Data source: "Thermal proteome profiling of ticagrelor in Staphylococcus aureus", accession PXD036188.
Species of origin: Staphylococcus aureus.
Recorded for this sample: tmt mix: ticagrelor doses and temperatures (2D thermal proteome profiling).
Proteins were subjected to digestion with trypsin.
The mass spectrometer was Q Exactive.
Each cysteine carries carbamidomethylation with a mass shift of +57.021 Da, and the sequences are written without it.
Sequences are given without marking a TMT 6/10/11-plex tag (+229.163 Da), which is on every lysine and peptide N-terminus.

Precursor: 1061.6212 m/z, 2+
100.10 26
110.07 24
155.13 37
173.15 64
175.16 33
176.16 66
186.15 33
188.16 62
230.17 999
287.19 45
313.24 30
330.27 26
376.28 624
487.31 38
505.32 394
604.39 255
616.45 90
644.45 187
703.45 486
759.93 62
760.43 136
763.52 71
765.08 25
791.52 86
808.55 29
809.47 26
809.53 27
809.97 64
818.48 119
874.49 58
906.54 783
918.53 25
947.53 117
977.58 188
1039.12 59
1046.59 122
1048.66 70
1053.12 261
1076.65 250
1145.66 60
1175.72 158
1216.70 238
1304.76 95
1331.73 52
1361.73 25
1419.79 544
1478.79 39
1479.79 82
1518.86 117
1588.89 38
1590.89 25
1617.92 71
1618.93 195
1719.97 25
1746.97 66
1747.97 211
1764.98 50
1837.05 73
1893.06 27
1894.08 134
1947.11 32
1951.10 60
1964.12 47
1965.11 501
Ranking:
* GKFDAVVEDVVEK - 99%
Formula: C88[13C]12H163N18[15N]3O28
Theoretical neutral mass: 2121.2290 Da
Backbone bonds with an ion: 12 of 12
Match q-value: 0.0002
From protein: Protein translocase subunit SecA 1 (secA1, Q99VM2)
Residues: 419-431
Protein's organism: Staphylococcus aureus
Observed mass: 2121.228 Da
Matched peaks:
- 230.17: cleaved tag
- 287.19: b1
- 376.28: y1
- 487.31: y2-H2O
- 505.32: y2
- 604.39: y3
- 616.45: a2
- 644.45: b2
- 703.45: y4
- 759.93: b10^2
- 763.52: a3
- 791.52: b3
- 809.47: b11^2
- 818.48: y5
- 906.54: b4
- 918.53: y12^2
- 947.53: y6
- 977.58: b5
- 1046.59: y7
- 1048.66: a6
- 1053.12: p-NH3^2
- 1076.65: b6
- 1145.66: y8
- 1175.72: b7
- 1216.70: y9
- 1304.76: b8
- 1331.73: y10
- 1419.79: b9
- 1478.79: y11
- 1518.86: b10
- 1617.92: b11
- 1746.97: b12